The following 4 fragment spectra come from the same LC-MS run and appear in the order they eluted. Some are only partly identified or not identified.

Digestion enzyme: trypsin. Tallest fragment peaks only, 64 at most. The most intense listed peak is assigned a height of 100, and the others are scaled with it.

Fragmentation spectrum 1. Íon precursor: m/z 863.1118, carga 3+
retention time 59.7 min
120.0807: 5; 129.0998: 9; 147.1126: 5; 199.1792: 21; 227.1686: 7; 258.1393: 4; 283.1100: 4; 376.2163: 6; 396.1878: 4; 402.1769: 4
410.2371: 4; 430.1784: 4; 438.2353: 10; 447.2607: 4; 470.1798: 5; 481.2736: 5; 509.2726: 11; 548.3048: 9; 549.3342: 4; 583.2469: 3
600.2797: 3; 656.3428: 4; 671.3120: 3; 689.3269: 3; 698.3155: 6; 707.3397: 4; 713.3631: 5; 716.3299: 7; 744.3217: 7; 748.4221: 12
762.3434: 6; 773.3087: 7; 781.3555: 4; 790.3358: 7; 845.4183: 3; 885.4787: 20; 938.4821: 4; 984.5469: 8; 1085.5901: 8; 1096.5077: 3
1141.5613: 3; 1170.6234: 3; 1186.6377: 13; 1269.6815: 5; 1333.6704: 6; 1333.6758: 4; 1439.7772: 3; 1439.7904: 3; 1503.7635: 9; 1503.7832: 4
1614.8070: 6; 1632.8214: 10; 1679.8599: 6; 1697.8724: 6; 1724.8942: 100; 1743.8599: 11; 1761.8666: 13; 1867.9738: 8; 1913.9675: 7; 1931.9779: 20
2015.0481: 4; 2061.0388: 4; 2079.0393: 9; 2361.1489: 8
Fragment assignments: 147.11 y1 +K, 376.22 y3 +TQ, 447.26 y4 +A, 548.30 y5 +T, 748.42 y7 +SI, 885.48 y8 +H, 984.55 y9 +V, 1085.59 y10 +T, 1186.64 y11 +T, 1333.68 y12 +M[Oxidation], 1503.78 y14 +GL, 1632.82 y15 +E, 1761.87 y16 +E, 1931.98 y18 +GI, 2079.04 y19 +F, 2361.15 y22 +N[Ammonia-loss]NA, 438.24 b4, 509.27 b5 +A, 656.34 b6 +F, 713.36 b7 +G, 1141.56 b11, 1269.68 y12-CH4SO, 1439.79 y14-CH4SO, 1614.81 y15-H2O, 1697.87 y16-CH4SO, 1743.86 y16-H2O, 1867.97 y18-CH4SO, 1913.97 y18-H2O, 2015.05 y19-CH4SO, 2061.04 y19-H2O, 199.18 a2, 410.24 a4, 481.27 a5, 396.19 internal IN[Ammonia-loss]NA, 120.08 imm. F
Putative IDs: {"IIN[Ammonia-loss]NAFGIEEGLM[Oxidation]TTVHSITATQK": 0.35, "IINN[Ammonia-loss]AFGIEEGLM[Oxidation]TTVHSITATQK": 0.35, "something unlisted": 0.30}
Same sequence; the site is what is uncertain.
Observed mass: 2586.314 Da

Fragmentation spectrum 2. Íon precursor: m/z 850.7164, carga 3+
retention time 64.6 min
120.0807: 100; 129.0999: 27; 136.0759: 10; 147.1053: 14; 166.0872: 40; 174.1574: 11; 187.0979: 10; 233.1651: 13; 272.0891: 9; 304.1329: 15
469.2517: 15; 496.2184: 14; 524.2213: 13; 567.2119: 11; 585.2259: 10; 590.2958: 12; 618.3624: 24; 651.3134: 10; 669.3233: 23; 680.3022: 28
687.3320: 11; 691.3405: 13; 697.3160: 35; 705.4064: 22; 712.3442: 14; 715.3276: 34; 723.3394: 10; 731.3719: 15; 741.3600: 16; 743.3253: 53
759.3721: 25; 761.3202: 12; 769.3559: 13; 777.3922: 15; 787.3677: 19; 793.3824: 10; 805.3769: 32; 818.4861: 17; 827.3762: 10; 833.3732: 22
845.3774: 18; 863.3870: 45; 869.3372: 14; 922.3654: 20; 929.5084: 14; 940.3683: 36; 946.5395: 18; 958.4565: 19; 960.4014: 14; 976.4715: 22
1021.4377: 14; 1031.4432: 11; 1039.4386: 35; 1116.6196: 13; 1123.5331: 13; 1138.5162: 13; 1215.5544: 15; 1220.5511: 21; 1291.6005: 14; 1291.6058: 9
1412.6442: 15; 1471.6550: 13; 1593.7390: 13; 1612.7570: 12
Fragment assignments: 166.09 y1 +F, 590.30 y5, 691.34 y6 +T, 863.39 y8 +GD, 976.47 y9 +L, 1123.53 y10 +F, 1412.64 y13 +SSD, 304.13 b3 +GVM[Oxidation], 524.22 b5 +GY, 869.34 b8 +TED, 940.37 b9 +A, 1039.44 b10 +V, 1138.52 b11 +V, 845.38 y8-H2O, 958.46 y9-H2O, 1220.55 y11-H2O, 922.37 b9-H2O, 1021.44 b10-H2O, 129.10 a2, 120.08 imm. F, 136.08 imm. Y
Putative IDs: {"GVM[Oxidation]GYTEDAVVSSDFLGDTHSSIF": 0.99}
Precursor mass error: +0.2 ppm; Share of listed intensity explained: 42%; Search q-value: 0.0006; Observed mass: 2549.127 Da

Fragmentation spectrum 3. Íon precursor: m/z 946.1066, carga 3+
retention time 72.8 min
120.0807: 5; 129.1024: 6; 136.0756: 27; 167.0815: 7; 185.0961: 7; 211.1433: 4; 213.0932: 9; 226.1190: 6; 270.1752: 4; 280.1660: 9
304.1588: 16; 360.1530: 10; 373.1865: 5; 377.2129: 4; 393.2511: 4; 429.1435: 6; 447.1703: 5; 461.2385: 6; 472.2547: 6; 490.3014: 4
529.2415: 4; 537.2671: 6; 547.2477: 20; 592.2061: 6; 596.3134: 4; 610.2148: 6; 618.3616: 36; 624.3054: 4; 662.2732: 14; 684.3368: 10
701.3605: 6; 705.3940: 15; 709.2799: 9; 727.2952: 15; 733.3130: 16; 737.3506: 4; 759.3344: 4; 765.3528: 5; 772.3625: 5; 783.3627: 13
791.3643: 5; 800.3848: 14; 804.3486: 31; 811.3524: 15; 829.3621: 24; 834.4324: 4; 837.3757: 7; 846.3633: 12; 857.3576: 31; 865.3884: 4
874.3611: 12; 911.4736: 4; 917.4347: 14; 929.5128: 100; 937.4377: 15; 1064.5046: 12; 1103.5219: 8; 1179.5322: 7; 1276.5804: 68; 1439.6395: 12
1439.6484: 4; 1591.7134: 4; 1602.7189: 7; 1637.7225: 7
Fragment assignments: 304.16 y2 +ER, 547.25 y4 +QD, 662.27 y5 +N[Deamidated], 733.31 y6 +A, 804.35 y7 +A, 917.43 y8 +I, 1064.50 y9 +F, 1179.53 y10 +D, 1276.58 y11 +P, 1439.64 y12 +Y, 1602.72 y13 +Y, 727.30 b6, 937.44 b8 +PL, 529.24 y4-H2O, 610.21 b5-H2O, 709.28 b6-H2O, 1103.52 b10-H2O, 360.15 internal PDF, 461.24 internal TYVP, 624.31 internal PSIYY, 120.08 imm. F, 136.08 imm. Y
Putative IDs: {"EM[Oxidation]STYVPLPSIYYPDFIAAN[Deamidated]QDER": 0.99}
Precursor mass error: +1.1 ppm; Share of listed intensity explained: 42%; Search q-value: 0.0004; Observed mass: 2835.298 Da

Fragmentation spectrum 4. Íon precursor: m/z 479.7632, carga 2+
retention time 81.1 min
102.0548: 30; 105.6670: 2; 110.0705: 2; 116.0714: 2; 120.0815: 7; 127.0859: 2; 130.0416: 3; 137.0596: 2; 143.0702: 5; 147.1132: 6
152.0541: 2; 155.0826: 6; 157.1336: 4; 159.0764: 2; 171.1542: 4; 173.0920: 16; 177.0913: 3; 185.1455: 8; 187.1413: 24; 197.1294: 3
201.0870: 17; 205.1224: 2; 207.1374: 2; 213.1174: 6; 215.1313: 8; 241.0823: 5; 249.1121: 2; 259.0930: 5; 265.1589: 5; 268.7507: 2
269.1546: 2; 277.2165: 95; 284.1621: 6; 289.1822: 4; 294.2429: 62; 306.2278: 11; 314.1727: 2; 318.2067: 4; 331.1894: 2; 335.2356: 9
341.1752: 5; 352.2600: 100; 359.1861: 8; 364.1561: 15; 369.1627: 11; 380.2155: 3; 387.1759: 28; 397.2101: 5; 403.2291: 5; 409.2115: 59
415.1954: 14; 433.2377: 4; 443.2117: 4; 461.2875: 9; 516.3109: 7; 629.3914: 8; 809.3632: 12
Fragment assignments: 147.11 y1 +K, 289.18 y3 +AA, 403.23 y4 +N, 516.31 y5 +I, 629.39 y6 +L, 201.09 b2 +AE, 443.21 b4 +EL, 173.09 a2, 102.05 imm. E
Putative IDs: {"AEELINAAK": 0.85, "something unlisted": 0.15}
Precursor mass error: -1.3 ppm; Share of listed intensity explained: 14%; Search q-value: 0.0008; Observed mass: 957.512 Da